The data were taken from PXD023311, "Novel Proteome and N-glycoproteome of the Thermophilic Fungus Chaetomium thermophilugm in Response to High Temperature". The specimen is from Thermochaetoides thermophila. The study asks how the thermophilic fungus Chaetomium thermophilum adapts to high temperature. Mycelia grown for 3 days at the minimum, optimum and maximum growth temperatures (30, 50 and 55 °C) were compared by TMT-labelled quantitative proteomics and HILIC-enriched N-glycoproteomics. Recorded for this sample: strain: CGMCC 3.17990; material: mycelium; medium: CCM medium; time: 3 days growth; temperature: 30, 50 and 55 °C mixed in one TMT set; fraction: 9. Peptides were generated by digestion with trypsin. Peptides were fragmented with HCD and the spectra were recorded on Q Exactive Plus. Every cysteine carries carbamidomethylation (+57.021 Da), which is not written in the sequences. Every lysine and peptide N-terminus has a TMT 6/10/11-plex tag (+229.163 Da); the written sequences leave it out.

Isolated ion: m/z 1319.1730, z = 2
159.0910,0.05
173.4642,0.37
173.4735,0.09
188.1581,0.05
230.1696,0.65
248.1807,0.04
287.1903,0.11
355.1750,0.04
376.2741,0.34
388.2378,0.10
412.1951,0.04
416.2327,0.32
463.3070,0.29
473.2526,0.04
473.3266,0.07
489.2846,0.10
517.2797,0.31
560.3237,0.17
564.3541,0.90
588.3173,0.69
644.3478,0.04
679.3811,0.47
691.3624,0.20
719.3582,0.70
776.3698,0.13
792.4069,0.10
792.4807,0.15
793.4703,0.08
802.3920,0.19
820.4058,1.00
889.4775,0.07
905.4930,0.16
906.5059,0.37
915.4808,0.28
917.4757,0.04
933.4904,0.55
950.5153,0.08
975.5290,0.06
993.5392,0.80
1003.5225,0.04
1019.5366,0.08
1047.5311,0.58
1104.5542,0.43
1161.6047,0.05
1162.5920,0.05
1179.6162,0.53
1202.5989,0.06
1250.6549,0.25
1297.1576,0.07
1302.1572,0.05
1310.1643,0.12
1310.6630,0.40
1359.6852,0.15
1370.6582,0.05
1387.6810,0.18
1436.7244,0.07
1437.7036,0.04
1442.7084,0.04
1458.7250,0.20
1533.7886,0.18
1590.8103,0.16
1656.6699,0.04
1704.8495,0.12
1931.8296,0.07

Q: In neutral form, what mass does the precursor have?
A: A neutral mass of 2636.331 Da follows from (m/z − 1.00728) × 2.

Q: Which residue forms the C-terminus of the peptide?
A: Lysine, written K.

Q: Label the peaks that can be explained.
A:
| m/z | ion |
|---|---|
| 159.0910 | immonium W |
| 230.1696 | intact tag |
| 287.1903 | b1 |
| 355.1750 | int. PWA |
| 376.2741 | y1 |
| 388.2378 | a2 |
| 412.1951 | int. GPWA |
| 416.2327 | b2 |
| 463.3070 | y2 |
| 489.2846 | a3 |
| 517.2797 | b3 |
| 560.3237 | a4 |
| 564.3541 | y3 |
| 588.3173 | b4 |
| 679.3811 | y4 |
| 691.3624 | a5 |
| 719.3582 | b5 |
| 792.4069 | a6 |
| 802.3920 | b6-H2O |
| 820.4058 | b6 |
| 889.4775 | y6-NH3 |
| 905.4930 | a7 |
| 906.5059 | y6 |
| 915.4808 | b7-H2O |
| 933.4904 | b7 |
| 975.5290 | y7-H2O |
| 993.5392 | y7 |
| 1019.5366 | a8 |
| 1047.5311 | b8 |
| 1104.5542 | b9 |
| 1161.6047 | y8-H2O |
| 1162.5920 | y8-NH3 |
| 1179.6162 | y8 |
| 1250.6549 | y9 |
| 1310.1643 | precursor-H2O^2 |
| 1310.6630 | precursor-NH3^2 |
| 1359.6852 | a11 |
| 1370.6582 | b11-NH3 |
| 1387.6810 | b11 |
| 1436.7244 | y10 |
| 1458.7250 | b12 |
| 1533.7886 | y11 |
| 1590.8103 | y12 |
| 1704.8495 | y13 |

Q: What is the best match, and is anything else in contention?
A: GETAMTINGPWAWSNIDTSK
Estimated probability: 0.99

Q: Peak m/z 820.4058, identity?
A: m/z 820.4058 is b6: the first 6 residues (GETAMT), charge 1+.

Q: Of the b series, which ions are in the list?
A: b1, b2, b3, b4, b5, b6, b7, b8, b9, b11 and b12.

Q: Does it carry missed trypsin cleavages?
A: None.

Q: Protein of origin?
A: Maltose/maltodextrin-binding periplasmic protein (malE, P0AEX9, Escherichia coli), residues 246 to 265.